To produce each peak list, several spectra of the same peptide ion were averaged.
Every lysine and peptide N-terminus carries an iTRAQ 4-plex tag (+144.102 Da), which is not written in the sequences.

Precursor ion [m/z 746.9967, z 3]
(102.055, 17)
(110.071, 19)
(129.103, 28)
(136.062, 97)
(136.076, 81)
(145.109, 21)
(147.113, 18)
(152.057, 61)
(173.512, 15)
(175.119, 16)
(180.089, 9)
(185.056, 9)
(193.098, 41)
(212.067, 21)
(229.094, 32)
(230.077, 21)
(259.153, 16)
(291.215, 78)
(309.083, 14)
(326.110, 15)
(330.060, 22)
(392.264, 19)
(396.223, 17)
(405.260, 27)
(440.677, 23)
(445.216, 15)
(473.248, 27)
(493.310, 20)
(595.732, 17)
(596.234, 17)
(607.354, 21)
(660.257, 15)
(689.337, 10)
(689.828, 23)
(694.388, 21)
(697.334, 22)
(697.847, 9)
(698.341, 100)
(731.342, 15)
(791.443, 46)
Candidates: {"RNSDNSY(+79.97)EEEPSNTTK": 0.75, "RNSDNS(+79.97)YEEEPSNTTK": 0.20}
Fragment matches (first sequence):
- 136.076: imm. Y
- 291.215: y1
- 791.443: y6
- 694.388: y5
- 145.109: intact tag
- 607.354: y4
- 493.310: y3
- 392.264: y2
- 596.234: b8^2 13C
- 102.055: imm. E
- 396.223: y6^2
- 595.732: b8^2
- 660.257: b9^2

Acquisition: Sample species: Plasmodium falciparum. Fragmentation method: HCD.